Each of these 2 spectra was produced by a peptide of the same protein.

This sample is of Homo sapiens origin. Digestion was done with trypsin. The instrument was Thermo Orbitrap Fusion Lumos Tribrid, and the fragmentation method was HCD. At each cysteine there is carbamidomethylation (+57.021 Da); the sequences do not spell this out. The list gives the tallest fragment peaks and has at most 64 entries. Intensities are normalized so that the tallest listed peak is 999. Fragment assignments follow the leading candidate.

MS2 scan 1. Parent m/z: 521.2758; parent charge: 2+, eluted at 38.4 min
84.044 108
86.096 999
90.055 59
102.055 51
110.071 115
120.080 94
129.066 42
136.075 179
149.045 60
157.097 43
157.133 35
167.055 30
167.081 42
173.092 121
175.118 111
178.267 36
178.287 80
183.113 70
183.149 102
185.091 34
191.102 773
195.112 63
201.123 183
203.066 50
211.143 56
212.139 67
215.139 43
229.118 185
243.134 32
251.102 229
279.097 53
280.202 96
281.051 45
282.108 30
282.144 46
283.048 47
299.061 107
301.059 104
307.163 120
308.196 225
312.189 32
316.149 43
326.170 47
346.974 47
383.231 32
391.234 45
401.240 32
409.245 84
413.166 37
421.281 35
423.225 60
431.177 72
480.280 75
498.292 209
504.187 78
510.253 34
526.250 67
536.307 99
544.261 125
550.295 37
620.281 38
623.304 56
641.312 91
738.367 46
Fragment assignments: y1 +A at 90.055; y2 +T at 191.102; y4 +PI at 401.240; y5 +P at 498.292; b2 +LD at 229.118; b5 +IDS at 544.261; b6 +P at 641.312; b7 +P at 738.367; y2-H2O at 173.092; y4-H2O at 383.231; y5-H2O at 480.280; b5-H2O at 526.250; b6-H2O at 623.304; a2 at 201.123; internal SP-CO at 157.097; internal SP-H2O at 167.081; internal PI-CO at 183.149; internal SP at 185.091; internal PP at 195.112; internal DS at 203.066; internal PI at 211.143; internal IT at 215.139; internal SPP at 282.144; internal PPI at 308.196; internal PIT at 312.189; internal IDS at 316.149; internal PPIT at 409.245; internal DIDS at 431.177; immonium L/I at 86.096
Peptide matches:
#1 LDIDSPPITA (secure, 99%)

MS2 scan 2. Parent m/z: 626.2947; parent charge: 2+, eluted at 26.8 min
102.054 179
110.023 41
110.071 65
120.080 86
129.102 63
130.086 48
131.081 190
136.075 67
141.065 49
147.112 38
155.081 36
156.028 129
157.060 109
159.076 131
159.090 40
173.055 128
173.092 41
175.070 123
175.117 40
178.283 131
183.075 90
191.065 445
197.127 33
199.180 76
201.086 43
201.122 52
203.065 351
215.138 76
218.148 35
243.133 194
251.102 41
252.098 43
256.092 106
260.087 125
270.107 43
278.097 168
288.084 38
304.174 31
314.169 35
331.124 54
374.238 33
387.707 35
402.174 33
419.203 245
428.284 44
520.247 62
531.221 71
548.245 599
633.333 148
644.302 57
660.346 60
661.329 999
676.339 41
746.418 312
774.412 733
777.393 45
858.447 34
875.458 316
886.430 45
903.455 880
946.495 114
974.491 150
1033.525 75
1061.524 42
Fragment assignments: y2 +DG at 191.065; y3 +S at 278.097; b2 +RF at 304.174; b3 +D at 419.203; b4 +E at 548.245; b5 +I at 661.329; b6 +L at 774.412; b6++ at 387.707; b7 +E at 903.455; b8 +A at 974.491; b9 +S at 1061.524; y2-H2O at 173.055; y3-H2O at 260.087; y4-H2O at 331.124; b3-NH3 at 402.174; b4-NH3 at 531.221; b5-NH3 at 644.302; b7-NH3 at 886.430; a4 at 520.247; a5 at 633.333; a6 at 746.418; a7 at 875.458; a8 at 946.495; a9 at 1033.525; internal AS-CO at 131.081; internal AS-H2O at 141.065; internal AS at 159.076; internal EA-CO at 173.092; internal SD-CO at 175.070; internal EA-H2O at 183.075; internal EA at 201.086; internal SD at 203.065; internal EI-CO at 215.138; internal EI at 243.133; internal LEA at 314.169; immonium E at 102.054; immonium F at 120.080
Peptide matches:
#1 RFDEILEASDG (secure, 99%)

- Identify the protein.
  Pyruvate kinase PKM (PKM, P14618).

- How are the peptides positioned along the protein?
  LDIDSPPITA (33-42), RFDEILEASDG (279-289).

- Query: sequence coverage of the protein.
  Of 531 residues, they cover 21 (4%).